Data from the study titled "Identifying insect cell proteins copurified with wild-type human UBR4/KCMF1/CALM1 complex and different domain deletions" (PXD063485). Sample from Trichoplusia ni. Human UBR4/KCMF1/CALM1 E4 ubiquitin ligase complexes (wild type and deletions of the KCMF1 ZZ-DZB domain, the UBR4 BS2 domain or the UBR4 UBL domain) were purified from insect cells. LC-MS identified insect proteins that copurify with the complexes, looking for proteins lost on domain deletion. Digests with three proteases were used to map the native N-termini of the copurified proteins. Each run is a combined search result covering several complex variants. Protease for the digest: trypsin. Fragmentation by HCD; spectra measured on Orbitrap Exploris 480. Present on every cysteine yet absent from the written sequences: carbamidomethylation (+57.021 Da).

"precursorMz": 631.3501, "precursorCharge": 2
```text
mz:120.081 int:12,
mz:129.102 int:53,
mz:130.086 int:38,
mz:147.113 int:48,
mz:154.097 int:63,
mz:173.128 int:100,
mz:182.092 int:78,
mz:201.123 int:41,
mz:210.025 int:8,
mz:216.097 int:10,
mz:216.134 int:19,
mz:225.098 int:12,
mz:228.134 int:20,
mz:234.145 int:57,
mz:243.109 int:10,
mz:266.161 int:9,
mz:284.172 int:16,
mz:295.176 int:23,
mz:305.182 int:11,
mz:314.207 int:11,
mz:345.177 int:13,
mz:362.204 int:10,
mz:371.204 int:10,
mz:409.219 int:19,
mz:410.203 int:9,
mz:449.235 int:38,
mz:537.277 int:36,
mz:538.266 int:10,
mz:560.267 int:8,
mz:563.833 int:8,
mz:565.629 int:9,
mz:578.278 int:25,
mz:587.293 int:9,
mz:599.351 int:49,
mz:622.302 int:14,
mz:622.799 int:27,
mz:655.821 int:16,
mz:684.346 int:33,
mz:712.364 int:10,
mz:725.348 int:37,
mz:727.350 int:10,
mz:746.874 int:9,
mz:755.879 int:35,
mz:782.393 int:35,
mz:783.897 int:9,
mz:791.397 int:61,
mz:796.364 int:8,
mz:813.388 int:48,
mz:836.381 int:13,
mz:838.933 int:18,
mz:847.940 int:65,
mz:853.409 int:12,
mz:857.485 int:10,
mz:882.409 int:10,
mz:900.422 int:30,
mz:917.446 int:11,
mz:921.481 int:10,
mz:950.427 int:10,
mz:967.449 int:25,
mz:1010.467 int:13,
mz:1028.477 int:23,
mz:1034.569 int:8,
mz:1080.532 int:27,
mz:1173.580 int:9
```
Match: AGVIEM(ox)RALSAK
Probability: 90%
Modified residues: oxidation on M6; Theoretical neutral mass: 1260.6860 Da; Precursor mass error: -0.3 ppm; Matched intensity: 19%; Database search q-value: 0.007; Organism: Trichoplusia ni
Matched peaks:
| m/z | ion |
|---|---|
| 147.11 | y1 |
| 305.18 | y3 |
| 921.48 | y8 |
| 1034.57 | y9 |
| 228.13 | b3 |
| 129.10 | y1-H2O |
| 130.09 | y1-NH3 |
| 201.12 | y2-NH3 |
| 857.49 | y8-CH4SO |
| 599.35 | p-CH4SO^2 |